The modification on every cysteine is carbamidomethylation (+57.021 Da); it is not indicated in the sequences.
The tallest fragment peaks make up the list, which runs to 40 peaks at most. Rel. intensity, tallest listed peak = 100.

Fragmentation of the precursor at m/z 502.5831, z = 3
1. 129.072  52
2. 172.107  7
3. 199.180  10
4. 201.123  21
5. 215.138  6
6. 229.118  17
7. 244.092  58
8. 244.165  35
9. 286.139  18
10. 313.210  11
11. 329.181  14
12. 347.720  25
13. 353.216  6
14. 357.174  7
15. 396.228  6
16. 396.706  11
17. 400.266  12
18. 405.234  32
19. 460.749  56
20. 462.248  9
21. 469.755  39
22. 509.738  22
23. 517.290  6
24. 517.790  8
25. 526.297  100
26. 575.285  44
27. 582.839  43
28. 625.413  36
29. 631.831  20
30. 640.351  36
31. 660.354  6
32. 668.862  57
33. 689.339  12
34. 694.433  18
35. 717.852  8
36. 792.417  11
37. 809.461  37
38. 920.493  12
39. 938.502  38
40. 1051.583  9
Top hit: AGDLLEDS(+79.97)PKRPK (99%)
Mods: phosphorylation on S8
Molecular formula: C61H105N18O24P
Calculated monoisotopic mass: 1504.7287 Da
Share of listed intensity explained: 81%
Backbone bonds with an ion: 8 of 12
Protein: Hepatoma-derived growth factor (HDGF, P51858)
Location: 158-170
Organism: Homo sapiens
Precursor neutral mass: 1504.727 Da
Marked peaks:
1. 129.072  52 <unknown>
2. 172.107  7 <unknown>
3. 199.180  10 <unknown>
4. 201.123  21 <internal-DL-CO>
5. 215.138  6 <unknown>
6. 229.118  17 <internal-DL>
7. 244.092  58 <b3>
8. 244.165  35 <y2>
9. 286.139  18 <internal-GDL>
10. 313.210  11 <y5^2+>
11. 329.181  14 <a4>
12. 347.720  25 <y6-H3PO4^2+>
13. 353.216  6 <unknown>
14. 357.174  7 <b4>
15. 396.228  6 <unknown>
16. 396.706  11 <y6^2+>
17. 400.266  12 <y3>
18. 405.234  32 <y7-H3PO4^2+>
19. 460.749  56 <unknown>
20. 462.248  9 <unknown>
21. 469.755  39 <y8-H3PO4^2+>
22. 509.738  22 <y8-H2O^2+>
23. 517.290  6 <unknown>
24. 517.790  8 <unknown>
25. 526.297  100 <y9-H3PO4^2+>
26. 575.285  44 <y9^2+>
27. 582.839  43 <y10-H3PO4^2+>
28. 625.413  36 <y5>
29. 631.831  20 <y10^2+>
30. 640.351  36 <y11-H3PO4^2+>
31. 660.354  6 <unknown>
32. 668.862  57 <y12-H3PO4^2+>
33. 689.339  12 <y11^2+>
34. 694.433  18 <y6-H3PO4>
35. 717.852  8 <y12^2+>
36. 792.417  11 <y6>
37. 809.461  37 <y7-H3PO4>
38. 920.493  12 <unknown>
39. 938.502  38 <y8-H3PO4>
40. 1051.583  9 <y9-H3PO4>

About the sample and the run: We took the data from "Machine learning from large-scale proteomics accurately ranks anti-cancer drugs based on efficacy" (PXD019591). Organism: Homo sapiens. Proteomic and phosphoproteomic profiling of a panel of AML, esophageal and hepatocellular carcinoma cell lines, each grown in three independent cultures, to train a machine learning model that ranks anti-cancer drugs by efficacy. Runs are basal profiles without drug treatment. Peptides were produced with trypsin as the protease. The instrument used was Q Exactive Plus.